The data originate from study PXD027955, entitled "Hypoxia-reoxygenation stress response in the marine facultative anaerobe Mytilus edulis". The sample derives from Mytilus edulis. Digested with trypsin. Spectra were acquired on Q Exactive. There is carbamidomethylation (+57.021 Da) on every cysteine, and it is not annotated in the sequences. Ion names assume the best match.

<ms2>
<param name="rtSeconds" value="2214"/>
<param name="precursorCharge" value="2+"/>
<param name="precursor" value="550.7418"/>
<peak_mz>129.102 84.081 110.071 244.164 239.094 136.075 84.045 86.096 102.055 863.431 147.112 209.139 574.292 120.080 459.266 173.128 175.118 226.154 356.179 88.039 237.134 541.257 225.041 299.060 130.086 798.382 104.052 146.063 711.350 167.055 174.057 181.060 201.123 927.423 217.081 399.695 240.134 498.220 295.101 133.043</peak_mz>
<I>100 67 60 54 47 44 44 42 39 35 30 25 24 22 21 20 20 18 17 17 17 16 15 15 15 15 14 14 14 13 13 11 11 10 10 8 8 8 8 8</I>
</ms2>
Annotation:
175.118: y1 +R
459.266: y4 +GNL
574.292: y5 +D
711.350: y6 +H
356.179: y6(2+)
798.382: y7 +S
399.695: y7(2+)
927.423: y8 +E
174.057: b1 +[+42.0106]-M
146.063: a1
84.045: imm. E-18
86.096: imm. L/I
88.039: imm. D
102.055: imm. E
104.052: imm. M
110.071: imm. H
Potential peptides: {"[+42.0106]-MESHDGNLR": 0.99}
Molecular formula: C43H69N15O17S
Theoretical neutral mass: 1099.4717 Da
Mass error: -2.4 ppm
Bonds covered: 6 of 8
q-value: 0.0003